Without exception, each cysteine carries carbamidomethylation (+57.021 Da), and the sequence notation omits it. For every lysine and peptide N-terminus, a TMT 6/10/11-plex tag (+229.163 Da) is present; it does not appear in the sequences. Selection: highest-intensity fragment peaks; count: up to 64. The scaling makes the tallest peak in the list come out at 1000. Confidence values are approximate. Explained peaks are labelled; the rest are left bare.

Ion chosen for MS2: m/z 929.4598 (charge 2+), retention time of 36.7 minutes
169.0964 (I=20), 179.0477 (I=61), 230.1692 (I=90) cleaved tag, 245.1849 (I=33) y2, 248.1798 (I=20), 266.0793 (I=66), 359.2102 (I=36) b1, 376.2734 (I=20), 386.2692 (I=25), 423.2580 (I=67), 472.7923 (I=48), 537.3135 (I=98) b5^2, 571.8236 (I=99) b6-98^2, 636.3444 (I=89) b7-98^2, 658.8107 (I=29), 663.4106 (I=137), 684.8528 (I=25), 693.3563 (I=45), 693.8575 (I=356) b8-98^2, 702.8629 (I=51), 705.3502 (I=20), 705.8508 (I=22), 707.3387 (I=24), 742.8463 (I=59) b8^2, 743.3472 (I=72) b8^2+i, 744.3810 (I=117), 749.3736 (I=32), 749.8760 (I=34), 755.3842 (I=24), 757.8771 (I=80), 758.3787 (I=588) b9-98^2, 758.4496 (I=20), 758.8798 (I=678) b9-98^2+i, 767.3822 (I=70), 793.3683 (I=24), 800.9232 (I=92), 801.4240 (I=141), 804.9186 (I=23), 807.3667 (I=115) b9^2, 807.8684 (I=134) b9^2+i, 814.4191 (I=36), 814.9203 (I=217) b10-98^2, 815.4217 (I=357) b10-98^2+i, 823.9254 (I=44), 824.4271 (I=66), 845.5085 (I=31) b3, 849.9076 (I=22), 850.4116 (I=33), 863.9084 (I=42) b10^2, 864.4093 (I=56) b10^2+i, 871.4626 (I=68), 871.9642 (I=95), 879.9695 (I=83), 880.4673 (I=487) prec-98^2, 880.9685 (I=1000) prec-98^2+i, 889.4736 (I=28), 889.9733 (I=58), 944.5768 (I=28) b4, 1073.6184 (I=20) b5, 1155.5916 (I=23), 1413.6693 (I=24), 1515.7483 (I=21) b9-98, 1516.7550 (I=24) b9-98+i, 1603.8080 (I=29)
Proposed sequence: EKEVES(ph)EDEIL [high, 99%]
Monoisotopic mass: 1856.9062 Da
Precursor error: -0.6 ppm
From protein: Transmembrane protein 45A (tmem45a, Q503F7)
Protein's organism: Danio rerio
Observed mass: 1856.905 Da

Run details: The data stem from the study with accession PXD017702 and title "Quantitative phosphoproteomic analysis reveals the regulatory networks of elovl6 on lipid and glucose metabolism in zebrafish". Organism: Danio rerio. Proteolysis was carried out with trypsin. Measured on Q Exactive Plus (HCD).